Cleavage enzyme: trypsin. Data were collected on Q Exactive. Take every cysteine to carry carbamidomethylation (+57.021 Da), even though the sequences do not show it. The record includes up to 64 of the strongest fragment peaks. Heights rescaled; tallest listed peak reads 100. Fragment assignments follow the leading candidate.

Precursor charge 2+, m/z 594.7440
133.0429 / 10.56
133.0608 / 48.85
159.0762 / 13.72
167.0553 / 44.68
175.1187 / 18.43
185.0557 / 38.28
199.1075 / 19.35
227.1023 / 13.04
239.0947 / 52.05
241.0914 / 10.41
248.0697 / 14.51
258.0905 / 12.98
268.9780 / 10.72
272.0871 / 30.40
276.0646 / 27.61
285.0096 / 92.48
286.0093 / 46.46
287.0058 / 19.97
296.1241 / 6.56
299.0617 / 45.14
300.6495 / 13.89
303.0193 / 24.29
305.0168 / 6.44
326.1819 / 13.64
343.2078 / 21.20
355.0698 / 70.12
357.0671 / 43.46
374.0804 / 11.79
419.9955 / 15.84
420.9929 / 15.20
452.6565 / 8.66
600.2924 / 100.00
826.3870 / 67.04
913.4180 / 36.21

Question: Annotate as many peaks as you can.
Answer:
600.2924,y5
826.3870,y7
913.4180,y8
276.0646,b2
343.2078,y3
175.1187,y1
248.0697,a2
300.6495,y5++
326.1819,y3-NH3
133.0429,Imm-C(cam)

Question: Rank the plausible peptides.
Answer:
#1 DCSPEPCPAR, 0.99

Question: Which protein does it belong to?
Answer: ADAM metallopeptidase with thrombospondin type 1 motif 13 (ADAMTS13, A0A9L0SAN3), residues 1138 to 1147.

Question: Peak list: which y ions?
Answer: y1, y3, y5, y7 and y8.

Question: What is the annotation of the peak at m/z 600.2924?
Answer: The peak at m/z 600.2924 is y5: the last 5 residues (PCPAR), charge 1+.